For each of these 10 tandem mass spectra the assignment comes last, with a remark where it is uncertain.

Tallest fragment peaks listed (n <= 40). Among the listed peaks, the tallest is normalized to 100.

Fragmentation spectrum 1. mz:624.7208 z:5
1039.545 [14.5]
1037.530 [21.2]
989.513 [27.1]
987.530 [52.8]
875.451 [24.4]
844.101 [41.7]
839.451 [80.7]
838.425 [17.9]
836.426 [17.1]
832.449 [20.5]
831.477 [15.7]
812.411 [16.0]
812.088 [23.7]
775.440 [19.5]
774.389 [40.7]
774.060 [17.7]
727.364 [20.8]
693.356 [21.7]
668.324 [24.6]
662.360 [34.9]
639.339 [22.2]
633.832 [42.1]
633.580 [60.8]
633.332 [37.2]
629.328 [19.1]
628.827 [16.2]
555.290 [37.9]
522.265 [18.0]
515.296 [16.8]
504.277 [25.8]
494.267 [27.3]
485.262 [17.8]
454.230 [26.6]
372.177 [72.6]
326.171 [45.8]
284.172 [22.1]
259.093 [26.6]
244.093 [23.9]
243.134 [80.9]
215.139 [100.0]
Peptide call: not identified

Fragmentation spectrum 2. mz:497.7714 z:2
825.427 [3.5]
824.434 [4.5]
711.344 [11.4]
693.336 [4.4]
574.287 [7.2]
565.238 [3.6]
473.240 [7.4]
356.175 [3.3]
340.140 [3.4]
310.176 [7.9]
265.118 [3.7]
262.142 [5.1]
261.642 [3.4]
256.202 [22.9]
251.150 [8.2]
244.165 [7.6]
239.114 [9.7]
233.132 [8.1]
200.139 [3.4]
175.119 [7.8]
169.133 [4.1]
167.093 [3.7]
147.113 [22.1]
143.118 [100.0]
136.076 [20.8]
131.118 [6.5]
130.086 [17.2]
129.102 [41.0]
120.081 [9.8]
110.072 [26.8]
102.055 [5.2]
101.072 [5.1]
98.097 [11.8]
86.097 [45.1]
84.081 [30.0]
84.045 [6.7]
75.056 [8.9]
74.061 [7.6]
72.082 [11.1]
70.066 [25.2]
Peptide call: (cam)-ILHTYYK
P(correct): 90%
Annotation: imm T = 74.061, imm K-NH3 = 84.081, imm L/I = 86.097, imm H = 110.072, y1-H2O = 129.102, y1-NH3 = 130.086, imm Y = 136.076, a1 = 143.118, y1 = 147.113, HT internal = 239.114, LH internal = 251.150, a2 = 256.202, TY internal = 265.118, y2 = 310.176, y5++ = 356.175, y3 = 473.240, HTYY internal = 565.238, y4 = 574.287, y5-H2O = 693.336, y5 = 711.344, y6 = 824.434

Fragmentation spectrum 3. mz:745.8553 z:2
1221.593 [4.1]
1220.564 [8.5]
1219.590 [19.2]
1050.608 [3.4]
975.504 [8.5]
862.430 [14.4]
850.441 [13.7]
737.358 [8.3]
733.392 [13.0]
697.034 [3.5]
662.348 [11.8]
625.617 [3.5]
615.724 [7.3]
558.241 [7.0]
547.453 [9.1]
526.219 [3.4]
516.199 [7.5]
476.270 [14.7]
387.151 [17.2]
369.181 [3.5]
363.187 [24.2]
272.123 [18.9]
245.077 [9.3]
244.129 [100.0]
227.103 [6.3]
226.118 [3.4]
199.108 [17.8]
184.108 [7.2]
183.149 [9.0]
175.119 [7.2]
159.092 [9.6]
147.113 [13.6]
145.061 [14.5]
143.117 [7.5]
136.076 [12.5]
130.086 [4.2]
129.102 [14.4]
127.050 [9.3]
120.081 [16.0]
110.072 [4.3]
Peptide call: (cam)-DVDEIEAWISEK
P(correct): 60%
Also possible: D(cam)VDEIEAWISEK (confidence 15%)
Annotation (best match): y1-H2O = 129.102, y1-NH3 = 130.086, a1 = 145.061, y1 = 147.113, imm W = 159.092, a2 = 244.129, DE internal = 245.077, b2 = 272.123, y3 = 363.187, b3 = 387.151, y4 = 476.270, b4 = 516.199, y5 = 662.348, y6 = 733.392, y7 = 862.430, y8 = 975.504, y10 = 1219.590

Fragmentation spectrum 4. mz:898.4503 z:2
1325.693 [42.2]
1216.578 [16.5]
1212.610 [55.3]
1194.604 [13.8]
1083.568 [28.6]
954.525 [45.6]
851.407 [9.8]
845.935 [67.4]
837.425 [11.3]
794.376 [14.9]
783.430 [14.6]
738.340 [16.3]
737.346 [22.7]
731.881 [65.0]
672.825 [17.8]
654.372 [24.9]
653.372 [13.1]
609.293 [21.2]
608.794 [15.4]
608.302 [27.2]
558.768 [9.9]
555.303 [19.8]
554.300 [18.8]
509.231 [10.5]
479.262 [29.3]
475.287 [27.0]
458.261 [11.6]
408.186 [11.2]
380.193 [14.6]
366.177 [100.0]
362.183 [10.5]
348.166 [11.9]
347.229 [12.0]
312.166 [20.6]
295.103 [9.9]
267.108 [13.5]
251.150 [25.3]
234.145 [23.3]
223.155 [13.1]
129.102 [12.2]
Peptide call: VEHLEEGPM(cam)IEQLSK
P(correct): 45%
Also possible: VEHLEEGPMIE(cam)QLSK (confidence 25%)
Annotation (best match): y1-H2O = 129.102, y2 = 234.145, y3 = 347.229, b3-H2O = 348.166, EHL-H2O internal = 362.183, b3 = 366.177, EHL internal = 380.193, y4-NH3 = 458.261, y4 = 475.287, b4 = 479.262, b5 = 608.302, b6 = 737.346

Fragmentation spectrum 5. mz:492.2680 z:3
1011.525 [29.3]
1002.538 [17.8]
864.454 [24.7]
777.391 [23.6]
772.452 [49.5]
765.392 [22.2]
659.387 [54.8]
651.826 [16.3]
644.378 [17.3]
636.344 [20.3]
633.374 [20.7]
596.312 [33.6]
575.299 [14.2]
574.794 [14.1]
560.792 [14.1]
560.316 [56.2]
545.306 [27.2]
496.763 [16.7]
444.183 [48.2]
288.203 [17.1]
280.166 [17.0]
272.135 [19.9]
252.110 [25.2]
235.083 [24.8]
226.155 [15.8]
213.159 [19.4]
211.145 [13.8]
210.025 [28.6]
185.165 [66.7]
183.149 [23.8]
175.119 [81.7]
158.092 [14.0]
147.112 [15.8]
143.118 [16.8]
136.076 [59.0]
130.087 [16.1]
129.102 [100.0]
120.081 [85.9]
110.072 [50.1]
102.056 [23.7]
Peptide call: LVNHFVEEFK(cam)R
P(correct): 45%
Also possible: LVNHFVEE(cam)FKR (confidence 30%)
Annotation (best match): imm E = 102.056, imm H = 110.072, imm F = 120.081, y1-NH3 = 158.092, y1 = 175.119, a2 = 185.165, b2 = 213.159, y8++ = 574.794, y8++ isotope = 575.299, y4 = 636.344, y5 = 765.392, y6 = 864.454, y7 = 1011.525

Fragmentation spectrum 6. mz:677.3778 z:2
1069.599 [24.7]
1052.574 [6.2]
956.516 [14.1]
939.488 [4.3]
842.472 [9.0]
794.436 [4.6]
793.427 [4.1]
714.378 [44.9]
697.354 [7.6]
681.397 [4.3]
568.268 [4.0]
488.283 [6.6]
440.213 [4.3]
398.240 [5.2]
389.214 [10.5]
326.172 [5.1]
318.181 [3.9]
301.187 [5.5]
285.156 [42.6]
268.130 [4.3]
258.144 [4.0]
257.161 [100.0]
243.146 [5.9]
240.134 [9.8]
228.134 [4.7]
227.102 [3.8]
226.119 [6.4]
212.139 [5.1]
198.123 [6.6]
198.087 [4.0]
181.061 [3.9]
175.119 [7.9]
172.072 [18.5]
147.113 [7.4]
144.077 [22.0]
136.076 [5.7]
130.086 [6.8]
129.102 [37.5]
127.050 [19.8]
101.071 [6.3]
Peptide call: (cam)-NILNKPEVNQK
P(correct): 90%
Annotation: imm Q = 101.071, y1-H2O = 129.102, y1-NH3 = 130.086, a1 = 144.077, y1 = 147.113, b1 = 172.072, PE internal = 227.102, LN internal = 228.134, NK internal = 243.146, a2 = 257.161, y2-NH3 = 258.144, b2-NH3 = 268.130, b2 = 285.156, PEV internal = 326.172, y3 = 389.214, b3 = 398.240, PEVN internal = 440.213, y4 = 488.283, y6-NH3 = 697.354, y6 = 714.378, y7 = 842.472, y8-NH3 = 939.488, y8 = 956.516, y9-NH3 = 1052.574, y9 = 1069.599

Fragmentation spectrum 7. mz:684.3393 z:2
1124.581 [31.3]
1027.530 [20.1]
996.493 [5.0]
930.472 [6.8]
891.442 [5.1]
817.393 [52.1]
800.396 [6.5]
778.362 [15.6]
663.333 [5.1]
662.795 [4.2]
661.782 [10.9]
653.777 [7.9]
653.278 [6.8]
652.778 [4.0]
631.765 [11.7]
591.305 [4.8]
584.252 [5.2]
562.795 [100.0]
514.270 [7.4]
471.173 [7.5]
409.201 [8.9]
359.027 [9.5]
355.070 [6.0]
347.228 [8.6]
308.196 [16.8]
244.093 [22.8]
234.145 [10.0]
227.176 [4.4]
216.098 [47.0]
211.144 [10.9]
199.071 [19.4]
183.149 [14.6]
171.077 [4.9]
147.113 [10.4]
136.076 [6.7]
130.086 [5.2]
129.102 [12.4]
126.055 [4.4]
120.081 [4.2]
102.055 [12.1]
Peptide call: (cam)-GEPPLPEEDLSK
P(correct): 50%
Also possible: GE(cam)PPLPEEDLSK (confidence 20%)
Annotation (best match): imm E = 102.055, y1-H2O = 129.102, y1-NH3 = 130.086, y1 = 147.113, PL-CO internal = 183.149, PL internal = 211.144, a2 = 216.098, y2 = 234.145, b2 = 244.093, PPL internal = 308.196, y3 = 347.228, y7++ = 409.201, PEED internal = 471.173, y9++ = 514.270, y10++ = 562.795, PEEDL internal = 584.252, PPLPEE internal = 663.333, y7 = 817.393, y8 = 930.472, y9 = 1027.530, y10 = 1124.581

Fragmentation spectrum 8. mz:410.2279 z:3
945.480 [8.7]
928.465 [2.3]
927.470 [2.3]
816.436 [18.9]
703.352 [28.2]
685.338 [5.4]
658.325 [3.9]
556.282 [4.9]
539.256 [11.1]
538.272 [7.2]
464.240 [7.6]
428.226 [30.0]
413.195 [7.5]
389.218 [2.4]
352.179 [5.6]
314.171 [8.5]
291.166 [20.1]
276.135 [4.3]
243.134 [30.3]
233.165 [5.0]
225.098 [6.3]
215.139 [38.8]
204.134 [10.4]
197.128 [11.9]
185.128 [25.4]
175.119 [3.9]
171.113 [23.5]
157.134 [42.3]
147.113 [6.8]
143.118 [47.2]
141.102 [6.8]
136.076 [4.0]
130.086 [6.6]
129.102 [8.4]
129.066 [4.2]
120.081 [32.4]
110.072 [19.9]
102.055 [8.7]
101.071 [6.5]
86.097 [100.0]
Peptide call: VALEIFQH(cam)SK
P(correct): 40%
Annotation: imm L/I = 86.097, imm Q = 101.071, imm E = 102.055, imm H = 110.072, imm F = 120.081, y1-H2O = 129.102, y1-NH3 = 130.086, a2 = 143.118, y1 = 147.113, AL-CO internal = 157.134, b2 = 171.113, AL internal = 185.128, LE-CO internal = 215.139, LE internal = 243.134, FQ internal = 276.135, ALE internal = 314.171, y5++ = 352.179, IFQ internal = 389.218, y3 = 428.226, y7-H2O++ = 464.240, y4-H2O = 538.272, y4-NH3 = 539.256, y4 = 556.282, y5-H2O = 685.338, y5 = 703.352, y6 = 816.436, y7-H2O = 927.470, y7 = 945.480

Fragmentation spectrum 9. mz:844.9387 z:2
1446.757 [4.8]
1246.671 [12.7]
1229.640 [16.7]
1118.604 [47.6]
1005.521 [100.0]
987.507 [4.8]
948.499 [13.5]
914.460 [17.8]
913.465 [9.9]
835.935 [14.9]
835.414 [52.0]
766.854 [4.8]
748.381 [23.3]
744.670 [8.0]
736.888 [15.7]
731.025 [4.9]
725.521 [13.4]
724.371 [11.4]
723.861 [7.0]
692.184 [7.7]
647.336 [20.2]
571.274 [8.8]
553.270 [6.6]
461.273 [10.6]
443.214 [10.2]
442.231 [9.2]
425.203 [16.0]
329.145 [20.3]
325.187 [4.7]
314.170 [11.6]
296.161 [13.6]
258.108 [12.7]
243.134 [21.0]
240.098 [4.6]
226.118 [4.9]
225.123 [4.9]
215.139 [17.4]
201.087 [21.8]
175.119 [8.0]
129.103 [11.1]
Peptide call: ELAEQLGLSTGEK(cam)EK
P(correct): 45%
Also possible: ELAEQLGLSTGEKE(cam)K (confidence 30%)
Annotation (best match): y1-H2O = 129.103, AE internal = 201.087, a2 = 215.139, b2-H2O = 225.123, EQ-H2O internal = 240.098, b2 = 243.134, EQ internal = 258.108, b3-H2O = 296.161, b3 = 314.170, AEQ internal = 329.145, b4-H2O = 425.203, LAEQ internal = 442.231, b4 = 443.214, y3 = 461.273, b5 = 571.274, y5 = 647.336, y6 = 748.381, y7 = 835.414, prec-H2O++ = 835.935, y8 = 948.499, y9-H2O = 987.507, y9 = 1005.521, y10 = 1118.604, y11-NH3 = 1229.640, y11 = 1246.671

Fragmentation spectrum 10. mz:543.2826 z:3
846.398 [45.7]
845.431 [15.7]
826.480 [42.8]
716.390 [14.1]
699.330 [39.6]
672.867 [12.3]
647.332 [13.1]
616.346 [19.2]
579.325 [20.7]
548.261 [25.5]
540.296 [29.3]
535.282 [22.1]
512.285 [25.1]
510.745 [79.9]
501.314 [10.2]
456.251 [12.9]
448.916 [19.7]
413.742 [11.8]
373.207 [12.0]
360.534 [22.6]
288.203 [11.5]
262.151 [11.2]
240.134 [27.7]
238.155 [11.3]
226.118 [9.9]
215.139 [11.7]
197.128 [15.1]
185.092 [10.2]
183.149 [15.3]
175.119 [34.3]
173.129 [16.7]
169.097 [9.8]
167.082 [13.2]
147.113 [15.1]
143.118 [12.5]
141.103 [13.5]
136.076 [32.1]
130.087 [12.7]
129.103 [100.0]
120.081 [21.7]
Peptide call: GGLQEVAEQLE(cam)LER
P(correct): 20%
Also possible: GGLQEVAEQLELE(cam)R (confidence 15%)
Annotation (best match): y1 = 175.119, y5 = 716.390

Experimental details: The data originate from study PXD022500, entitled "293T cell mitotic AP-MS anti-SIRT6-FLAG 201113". Sample species: Homo sapiens. Paclitaxel-arrested 293T cells lysed, anti-FLAG immunoprecipitation, SDS-PAGE, in-gel tryptic digestion; nano-LC C18 120 min gradient, Q Exactive HF-X DDA, ion trap CID MS/MS; Sequest HT/Proteome Discoverer and SAINT scoring. Protease for the digest: trypsin. The experiment used HCD for fragmentation.